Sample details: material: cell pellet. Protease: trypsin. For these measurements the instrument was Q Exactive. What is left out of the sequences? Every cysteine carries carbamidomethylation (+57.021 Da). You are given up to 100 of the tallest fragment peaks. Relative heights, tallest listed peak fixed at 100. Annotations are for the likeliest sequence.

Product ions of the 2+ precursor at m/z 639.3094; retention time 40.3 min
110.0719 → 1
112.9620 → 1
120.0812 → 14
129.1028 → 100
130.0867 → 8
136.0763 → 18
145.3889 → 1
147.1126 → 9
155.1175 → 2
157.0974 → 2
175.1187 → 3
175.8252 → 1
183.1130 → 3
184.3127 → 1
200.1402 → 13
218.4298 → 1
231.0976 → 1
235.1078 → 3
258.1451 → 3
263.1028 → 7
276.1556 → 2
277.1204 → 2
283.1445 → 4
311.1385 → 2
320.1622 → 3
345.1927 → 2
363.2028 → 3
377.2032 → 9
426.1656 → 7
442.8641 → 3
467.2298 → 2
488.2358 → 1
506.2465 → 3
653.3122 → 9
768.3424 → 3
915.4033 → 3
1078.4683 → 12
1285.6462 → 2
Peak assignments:
y1 +K: 147.1126
y2 +E: 276.1556
y3 +T: 377.2032
y4 +E: 506.2465
y5 +F: 653.3122
y6 +D: 768.3424
y7 +F: 915.4033
y8 +Y: 1078.4683
b2 +AK: 200.1402
b3 +Y: 363.2028
y1-18: 129.1028
y1-17: 130.0867
y2-18: 258.1451
y4-18: 488.2358
b2-17: 183.1130
b3-18: 345.1927
internal ET: 231.0976
internal FD-28: 235.1078
internal FD: 263.1028
internal FE: 277.1204
internal YF-28: 283.1445
internal YF: 311.1385
internal YFD: 426.1656
imm. F: 120.0812
imm. Y: 136.0763
Top hit: AKYFDFETEK (prob. 99%)
PTMs: none
Monoisotopic mass: 1276.5976 Da
Matched intensity: 91%
Protein match: Putative sugar transporter subunit: ATP-binding component of ABC superfamily transporter (ycjV, A0A0B7H0P6)
Residues whose order the peaks leave open: A1-K2